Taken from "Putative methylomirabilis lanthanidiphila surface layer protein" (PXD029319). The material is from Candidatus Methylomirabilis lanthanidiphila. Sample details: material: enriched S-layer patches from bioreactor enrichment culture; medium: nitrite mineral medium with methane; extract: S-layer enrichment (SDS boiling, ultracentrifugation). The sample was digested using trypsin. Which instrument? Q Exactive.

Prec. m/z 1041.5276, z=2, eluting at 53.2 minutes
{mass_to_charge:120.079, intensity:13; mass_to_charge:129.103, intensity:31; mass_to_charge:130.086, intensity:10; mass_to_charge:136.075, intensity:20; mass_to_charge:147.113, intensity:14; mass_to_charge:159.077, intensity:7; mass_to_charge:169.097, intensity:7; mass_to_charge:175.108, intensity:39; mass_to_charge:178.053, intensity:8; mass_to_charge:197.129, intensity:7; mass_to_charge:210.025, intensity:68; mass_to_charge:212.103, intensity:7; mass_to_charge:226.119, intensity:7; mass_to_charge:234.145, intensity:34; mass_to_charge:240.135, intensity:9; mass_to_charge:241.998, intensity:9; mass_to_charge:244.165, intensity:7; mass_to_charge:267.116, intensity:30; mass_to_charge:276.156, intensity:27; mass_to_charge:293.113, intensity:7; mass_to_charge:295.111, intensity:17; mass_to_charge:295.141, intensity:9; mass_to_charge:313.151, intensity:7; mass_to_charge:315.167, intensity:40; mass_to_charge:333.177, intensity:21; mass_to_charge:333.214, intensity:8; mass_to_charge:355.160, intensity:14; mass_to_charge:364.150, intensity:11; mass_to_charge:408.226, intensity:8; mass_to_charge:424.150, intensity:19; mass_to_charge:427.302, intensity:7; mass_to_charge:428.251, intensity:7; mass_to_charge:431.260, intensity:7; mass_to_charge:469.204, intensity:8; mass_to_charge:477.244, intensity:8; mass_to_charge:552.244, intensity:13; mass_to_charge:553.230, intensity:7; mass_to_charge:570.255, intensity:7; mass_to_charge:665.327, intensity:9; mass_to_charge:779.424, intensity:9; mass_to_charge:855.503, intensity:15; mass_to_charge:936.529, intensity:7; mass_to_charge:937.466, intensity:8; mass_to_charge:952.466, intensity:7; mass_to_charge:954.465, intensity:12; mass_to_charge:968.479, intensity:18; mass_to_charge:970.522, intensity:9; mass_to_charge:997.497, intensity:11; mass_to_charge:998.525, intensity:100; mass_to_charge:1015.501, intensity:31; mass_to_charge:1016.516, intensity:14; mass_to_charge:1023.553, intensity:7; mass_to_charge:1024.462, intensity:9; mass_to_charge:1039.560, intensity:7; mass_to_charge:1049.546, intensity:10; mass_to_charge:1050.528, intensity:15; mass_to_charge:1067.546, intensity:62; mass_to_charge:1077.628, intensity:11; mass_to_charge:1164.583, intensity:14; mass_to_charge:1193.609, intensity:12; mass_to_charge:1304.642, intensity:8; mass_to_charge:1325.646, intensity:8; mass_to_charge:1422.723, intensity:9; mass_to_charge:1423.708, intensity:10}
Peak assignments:
175.108: y1
240.135: internal-PAA
276.156: y2
295.141: internal-PNT-H2O
313.151: internal-PNT
315.167: y3-H2O
333.177: y3
355.160: internal-PAAD
408.226: b4-H2O
428.251: y4-H2O
469.204: internal-PAADN
570.255: internal-PAADNT
968.479: b11
997.497: y10-H2O
1015.501: y10
1049.546: b12-H2O
1050.528: b12-NH3
1067.546: b12
1325.646: y14-NH3
Peptide: LPNTLSGGGGNVPAADNTLGTK(fo) [40%]
Neutral mass: 2081.041 Da